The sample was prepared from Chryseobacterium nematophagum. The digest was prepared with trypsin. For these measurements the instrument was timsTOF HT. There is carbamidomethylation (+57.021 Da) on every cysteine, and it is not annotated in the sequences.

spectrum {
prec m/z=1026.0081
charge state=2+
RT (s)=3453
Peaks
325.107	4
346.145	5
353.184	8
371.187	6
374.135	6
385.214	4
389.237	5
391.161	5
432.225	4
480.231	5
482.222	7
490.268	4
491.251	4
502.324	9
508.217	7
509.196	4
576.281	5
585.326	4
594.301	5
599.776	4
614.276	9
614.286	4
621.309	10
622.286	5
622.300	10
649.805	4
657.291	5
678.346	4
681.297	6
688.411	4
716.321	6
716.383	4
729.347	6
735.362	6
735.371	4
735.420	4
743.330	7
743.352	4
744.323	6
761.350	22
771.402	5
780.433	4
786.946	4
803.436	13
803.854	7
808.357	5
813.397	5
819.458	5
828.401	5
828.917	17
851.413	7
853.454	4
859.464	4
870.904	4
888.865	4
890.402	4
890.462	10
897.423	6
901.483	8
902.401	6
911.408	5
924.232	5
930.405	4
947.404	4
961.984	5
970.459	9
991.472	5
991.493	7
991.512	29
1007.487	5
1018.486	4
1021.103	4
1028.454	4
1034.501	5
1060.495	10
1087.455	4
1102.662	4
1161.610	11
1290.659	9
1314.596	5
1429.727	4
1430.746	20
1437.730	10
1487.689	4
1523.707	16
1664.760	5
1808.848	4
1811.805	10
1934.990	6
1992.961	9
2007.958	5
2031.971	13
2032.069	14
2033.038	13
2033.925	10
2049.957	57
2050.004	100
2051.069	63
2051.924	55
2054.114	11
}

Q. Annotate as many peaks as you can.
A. 991.51 (y8) | 761.35 (b6) | 803.44 (y6) | 1161.61 (y10) | 890.46 (y7) | 1437.73 (y12) | 1060.50 (b9) | 502.32 (y4) | 614.28 (b5) | 1290.66 (y11) | 353.18 (b3-18) | 743.33 (b6-18) | 482.22 (b4-18) | 744.32 (b6-17) | 371.19 (b3) | 389.24 (y3) | 391.16 (ENF internal) | 1808.85 (y15) | 947.40 (b8) | 688.41 (y5) | 890.40 (b7)

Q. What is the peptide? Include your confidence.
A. ELQENFEGITSDWLLEK
Estimated confidence: 0.99

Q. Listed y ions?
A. y3, y4, y5, y6, y7, y8, y10, y11, y12 and y15.

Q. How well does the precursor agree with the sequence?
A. Theoretical m/z 1026.0020; mass error +5.9 ppm.

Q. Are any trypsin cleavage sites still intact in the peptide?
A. No, none.